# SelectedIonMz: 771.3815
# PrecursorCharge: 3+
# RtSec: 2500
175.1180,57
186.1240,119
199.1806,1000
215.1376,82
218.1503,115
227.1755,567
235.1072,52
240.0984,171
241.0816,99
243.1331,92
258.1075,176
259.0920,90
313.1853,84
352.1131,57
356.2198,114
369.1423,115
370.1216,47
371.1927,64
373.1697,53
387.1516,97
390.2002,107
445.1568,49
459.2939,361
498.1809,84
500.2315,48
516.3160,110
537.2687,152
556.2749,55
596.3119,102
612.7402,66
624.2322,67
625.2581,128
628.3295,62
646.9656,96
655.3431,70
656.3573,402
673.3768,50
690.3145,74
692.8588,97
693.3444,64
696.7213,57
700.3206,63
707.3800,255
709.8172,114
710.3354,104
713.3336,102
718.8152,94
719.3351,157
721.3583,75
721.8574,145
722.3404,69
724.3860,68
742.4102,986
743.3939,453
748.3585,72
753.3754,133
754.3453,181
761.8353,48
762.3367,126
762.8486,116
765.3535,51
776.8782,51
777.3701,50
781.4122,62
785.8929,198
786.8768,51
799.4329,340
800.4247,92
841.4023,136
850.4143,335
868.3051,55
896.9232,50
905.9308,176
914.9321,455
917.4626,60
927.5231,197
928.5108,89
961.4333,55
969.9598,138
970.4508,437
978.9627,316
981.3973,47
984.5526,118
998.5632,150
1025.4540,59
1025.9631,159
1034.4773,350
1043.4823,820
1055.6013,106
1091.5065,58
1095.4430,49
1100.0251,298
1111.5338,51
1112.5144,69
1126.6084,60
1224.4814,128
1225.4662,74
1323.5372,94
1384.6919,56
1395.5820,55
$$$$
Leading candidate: ILEQEEE(+57.02)EEQAGKPGEPSKK
Match confidence: 65%
Next best: ILEQEEEE(+57.02)EQAGKPGEPSKK, 10%; ILEQEE(+57.02)EEEQAGKPGEPSKK, 5%; ILEQEEEEE(+57.02)QAGKPGEPSKK, 5%
The site of the modification is ambiguous.
From protein: Serrate RNA effector molecule homolog (SRRT, Q9BXP5)
Assignments, taking the likeliest candidate:
mz,ion
199.1806,a2
742.4102,y7
1043.4823,y18++
227.1755,b2
914.9321,y16++
970.4508,y17-NH3++
459.2939,y4
1034.4773,y18-H2O++
850.4143,y15++
978.9627,y17++
1100.0251,y19++
785.8929,y14++
927.5231,y9
258.1075,int(EQ)
905.9308,y16-H2O++
240.0984,int(EQ-H2O)
998.5632,y10
969.9598,y17-H2O++
841.4023,y15-H2O++
186.1240,int(GK)
369.1423,int(EQE-H2O)
356.2198,b3
241.0816,int(EE-H2O)
387.1516,int(EQE)
692.8588,y13++
243.1331,int(LE)
259.0920,int(EE)
313.1853,int(PSK)
215.1376,int(LE-CO)
371.1927,int(LEQ)
628.3295,y12++
1126.6084,y11
1091.5065,y19-NH3++
1384.6919,y13
776.8782,y14-H2O++
777.3701,y14-NH3++
445.1568,int(EEE(+57.02))
500.2315,int(LEQE)

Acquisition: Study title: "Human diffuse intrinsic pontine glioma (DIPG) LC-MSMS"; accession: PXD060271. Organism(s): Homo sapiens. Protease: trypsin. Tandem mass spectra were obtained on Q Exactive HF by means of HCD fragmentation.